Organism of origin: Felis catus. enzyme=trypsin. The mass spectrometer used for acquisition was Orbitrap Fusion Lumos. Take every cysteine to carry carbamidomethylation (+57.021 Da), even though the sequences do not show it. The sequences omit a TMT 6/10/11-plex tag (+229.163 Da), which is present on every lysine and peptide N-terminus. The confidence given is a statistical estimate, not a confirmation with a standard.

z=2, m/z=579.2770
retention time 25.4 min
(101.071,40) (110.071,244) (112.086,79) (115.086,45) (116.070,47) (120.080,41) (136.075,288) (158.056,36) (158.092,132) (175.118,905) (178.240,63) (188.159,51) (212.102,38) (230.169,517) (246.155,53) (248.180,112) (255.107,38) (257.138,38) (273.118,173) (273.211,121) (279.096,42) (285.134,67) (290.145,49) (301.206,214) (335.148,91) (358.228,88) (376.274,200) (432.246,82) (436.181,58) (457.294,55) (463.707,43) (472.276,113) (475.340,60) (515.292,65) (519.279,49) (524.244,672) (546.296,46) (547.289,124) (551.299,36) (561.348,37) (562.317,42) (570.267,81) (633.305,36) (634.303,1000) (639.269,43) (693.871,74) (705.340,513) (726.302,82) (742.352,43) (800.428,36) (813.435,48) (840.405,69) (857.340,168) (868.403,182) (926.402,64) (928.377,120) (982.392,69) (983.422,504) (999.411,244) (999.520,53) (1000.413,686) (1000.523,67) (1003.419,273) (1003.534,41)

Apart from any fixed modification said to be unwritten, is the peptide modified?
The answer is no.

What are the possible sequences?
AMSDAYDR
Probability correct: 0.99

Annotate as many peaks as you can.
175.118 [y1]; 290.145 [y2]; 524.244 [y4]; 639.269 [y5]; 726.302 [y6]; 857.340 [y7]; 301.206 [b1]; 432.246 [b2]; 519.279 [b3]; 634.303 [b4]; 705.340 [b5]; 868.403 [b6]; 983.422 [b7]; 158.092 [y1-NH3]; 273.118 [y2-NH3]; 436.181 [y3-NH3]; 273.211 [a1]; 840.405 [a6]; 570.267 [prec-H2O^2]; 279.096 [int YD]; 112.086 [immonium R-NH3]; 136.075 [immonium Y]; 230.169 [tag ion]

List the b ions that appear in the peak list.
b1, b2, b3, b4, b5, b6 and b7.

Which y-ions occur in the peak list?
y1, y2, y4, y5, y6 and y7.

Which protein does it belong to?
Purine nucleoside phosphorylase (PNP, A0ABI7XWD4), residues 175 to 182.